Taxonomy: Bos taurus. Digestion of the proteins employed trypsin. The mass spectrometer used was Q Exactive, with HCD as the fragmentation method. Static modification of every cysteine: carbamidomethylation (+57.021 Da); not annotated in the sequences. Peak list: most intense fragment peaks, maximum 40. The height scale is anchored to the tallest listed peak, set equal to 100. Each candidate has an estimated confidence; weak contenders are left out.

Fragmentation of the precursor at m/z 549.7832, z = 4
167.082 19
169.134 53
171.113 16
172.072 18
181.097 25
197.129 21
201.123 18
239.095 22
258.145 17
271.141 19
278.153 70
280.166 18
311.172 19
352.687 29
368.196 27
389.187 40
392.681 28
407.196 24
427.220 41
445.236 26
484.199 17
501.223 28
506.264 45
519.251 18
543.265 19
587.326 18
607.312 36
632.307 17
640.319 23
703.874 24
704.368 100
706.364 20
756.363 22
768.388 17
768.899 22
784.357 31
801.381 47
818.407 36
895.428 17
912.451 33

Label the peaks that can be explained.
ion	m/z
y2 +MK	278.153
y3 +E	407.196
y4 +V	506.264
y5 +T	607.312
y6 +P	704.368
y6^2+	352.687
y7 +N	818.407
b4	501.223
b6 +PW	784.357
b6^2+	392.681
b7 +K	912.451
b11^2+	640.319
b11^3+	427.220
y3-18	389.187
y7-17	801.381
b4-17	484.199
b7-17	895.428
a6	756.363
int PV-28	169.134
int NG	172.072
int PV	197.129
int TV	201.123
int VNG	271.141
int PVN	311.172
int PVNG	368.196

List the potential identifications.
CPSRPWKPVNGVNPTVEMK
Confidence in the match: high
Close rivals: none found

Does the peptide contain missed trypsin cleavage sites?
None present.

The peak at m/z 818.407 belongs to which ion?
Assignment for m/z 818.407: y7, i.e. the last 7 residues (NPTVEMK), charge 1+.

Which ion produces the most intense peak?
m/z 704.368 = y6; the last 6 residues (PTVEMK), charge 1+.

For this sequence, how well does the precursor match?
Error +2.6 ppm vs. calculated m/z 549.7818.